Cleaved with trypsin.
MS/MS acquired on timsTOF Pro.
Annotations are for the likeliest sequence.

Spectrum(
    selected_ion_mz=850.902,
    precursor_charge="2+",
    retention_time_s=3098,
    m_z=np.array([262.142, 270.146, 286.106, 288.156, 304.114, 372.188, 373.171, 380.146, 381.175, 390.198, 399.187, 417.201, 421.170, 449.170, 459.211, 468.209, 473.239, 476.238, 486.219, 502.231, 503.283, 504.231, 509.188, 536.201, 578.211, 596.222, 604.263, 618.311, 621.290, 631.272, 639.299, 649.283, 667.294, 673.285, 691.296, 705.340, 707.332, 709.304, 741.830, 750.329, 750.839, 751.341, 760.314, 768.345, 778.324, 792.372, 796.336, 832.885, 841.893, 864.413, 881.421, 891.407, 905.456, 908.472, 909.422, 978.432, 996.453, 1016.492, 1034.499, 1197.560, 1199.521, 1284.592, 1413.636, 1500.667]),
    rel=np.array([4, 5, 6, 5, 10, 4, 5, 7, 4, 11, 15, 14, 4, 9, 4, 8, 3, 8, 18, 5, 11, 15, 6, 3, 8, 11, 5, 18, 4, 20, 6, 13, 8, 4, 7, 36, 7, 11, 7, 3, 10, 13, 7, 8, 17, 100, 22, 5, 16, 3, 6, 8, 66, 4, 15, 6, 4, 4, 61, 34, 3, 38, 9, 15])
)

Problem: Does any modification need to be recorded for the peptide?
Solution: The answer is no.

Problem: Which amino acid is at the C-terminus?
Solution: Lysine [K].

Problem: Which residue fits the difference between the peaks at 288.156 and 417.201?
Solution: The two peaks differ by 129.045; this matches glutamate (E), residue mass 129.043.

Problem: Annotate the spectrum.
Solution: 262.142 = y2 +DK; 390.198 = y3 +Q; 503.283 = y4 +L; 618.311 = y5 +D; 705.340 = y6 +S; 792.372 = y7 +S; 905.456 = y8 +L; 1034.499 = y9 +E; 1197.560 = y10 +Y; 1284.592 = y11 +S; 1413.636 = y12 +E; 707.332 = y12++; 1500.667 = y13 +S; 750.839 = y13++; 288.156 = b3 +SLS; 417.201 = b4 +E; 504.231 = b5 +S; 667.294 = b6 +Y; 796.336 = b7 +E; 909.422 = b8 +L; 996.453 = b9 +S; 372.188 = y3-H2O; 373.171 = y3-NH3; 1016.492 = y9-H2O; 741.830 = y13-H2O++; 270.146 = b3-H2O; 399.187 = b4-H2O; 486.219 = b5-H2O; 649.283 = b6-H2O; 778.324 = b7-H2O; 891.407 = b8-H2O; 978.432 = b9-H2O; 476.238 = a5; 639.299 = a6; 768.345 = a7; 881.421 = a8; 841.893 = precursor-H2O++; 286.106 = internal SES-H2O; 304.114 = internal SES; 380.146 = internal ESY; 509.188 = internal ESYE; 751.341 = y13++ M+1

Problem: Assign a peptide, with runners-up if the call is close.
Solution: SLSESYELSSDLQDK, confident

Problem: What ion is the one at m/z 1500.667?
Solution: Peak at m/z 1500.667, assigned y13: the last 13 residues (SESYELSSDLQDK), charge 1+.

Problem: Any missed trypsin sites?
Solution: Zero missed sites.

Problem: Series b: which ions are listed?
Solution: b3, b4, b5, b6, b7, b8 and b9.

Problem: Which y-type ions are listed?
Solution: y2, y3, y4, y5, y6, y7, y8, y9, y10, y11, y12 and y13.